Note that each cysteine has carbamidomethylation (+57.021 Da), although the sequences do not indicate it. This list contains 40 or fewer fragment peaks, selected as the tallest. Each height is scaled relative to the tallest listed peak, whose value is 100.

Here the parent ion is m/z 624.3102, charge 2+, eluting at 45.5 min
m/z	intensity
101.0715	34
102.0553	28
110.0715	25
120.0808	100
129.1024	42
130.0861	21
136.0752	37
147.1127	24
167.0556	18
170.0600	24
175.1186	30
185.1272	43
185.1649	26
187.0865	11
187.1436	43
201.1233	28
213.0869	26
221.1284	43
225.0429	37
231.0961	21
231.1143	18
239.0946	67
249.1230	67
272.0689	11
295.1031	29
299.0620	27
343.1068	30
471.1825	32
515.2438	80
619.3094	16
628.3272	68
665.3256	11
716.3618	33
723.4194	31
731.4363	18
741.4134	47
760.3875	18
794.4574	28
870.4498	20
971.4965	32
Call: EFTELLSQDR(+10) (very strong)
Chemical formula: C47[13C]6H84N10[15N]4O20; Calculated monoisotopic mass: 1246.6069 Da; Mass error: -0.8 ppm; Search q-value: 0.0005; Protein's organism: Homo sapiens; Residues the ladder does not order: E1-F2, S7-D9
Ion assignments: [(101.0715, "imm. Q"), (102.0553, "a1"), (120.0808, "imm. F"), (185.1272, "y1"), (249.1230, "a2"), (515.2438, "y4"), (628.3272, "y5"), (741.4134, "y6"), (870.4498, "y7"), (971.4965, "y8")]

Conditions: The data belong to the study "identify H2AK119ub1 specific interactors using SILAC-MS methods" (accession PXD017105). Organism of origin: Homo sapiens. Protease for the digest: trypsin. Spectra were recorded on Q Exactive using HCD fragmentation.